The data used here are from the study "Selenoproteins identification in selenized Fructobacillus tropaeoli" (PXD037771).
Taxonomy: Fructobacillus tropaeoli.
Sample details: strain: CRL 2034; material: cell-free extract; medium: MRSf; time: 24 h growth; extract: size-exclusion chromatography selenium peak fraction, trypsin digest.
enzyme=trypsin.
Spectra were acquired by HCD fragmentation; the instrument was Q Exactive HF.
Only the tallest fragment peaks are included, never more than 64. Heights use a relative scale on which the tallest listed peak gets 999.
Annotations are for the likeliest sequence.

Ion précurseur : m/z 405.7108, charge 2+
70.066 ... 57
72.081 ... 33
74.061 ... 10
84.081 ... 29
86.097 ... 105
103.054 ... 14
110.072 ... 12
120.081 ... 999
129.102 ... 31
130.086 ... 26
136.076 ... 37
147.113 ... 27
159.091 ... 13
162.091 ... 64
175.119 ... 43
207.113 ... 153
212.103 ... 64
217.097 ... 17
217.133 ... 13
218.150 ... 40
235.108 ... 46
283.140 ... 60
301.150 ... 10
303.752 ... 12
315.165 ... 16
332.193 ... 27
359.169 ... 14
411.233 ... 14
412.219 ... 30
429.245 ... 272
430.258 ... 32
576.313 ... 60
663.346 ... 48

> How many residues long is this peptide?
A total of 7 residues.

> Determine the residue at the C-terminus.
The residue is lysine (K).

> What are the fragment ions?
70.066: imm. P, 84.081: imm. K-NH3, 120.081: imm. F, 129.102: y(1)-H2O, 130.086: y(1)-NH3, 147.113: y(1), 207.113: a(2), 212.103: internal-PN, 217.097: b(2)-H2O, 218.150: y(2), 235.108: b(2), 283.140: internal-PNA, 315.165: y(3)-NH3, 332.193: y(3), 359.169: internal-FPN, 411.233: y(4)-H2O, 412.219: y(4)-NH3, 429.245: y(4), 576.313: y(5), 663.346: y(6)

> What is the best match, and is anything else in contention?
* FSFPNAK (0.99)

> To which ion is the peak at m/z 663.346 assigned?
m/z 663.346: y(6), the last 6 residues (SFPNAK), charge 1+.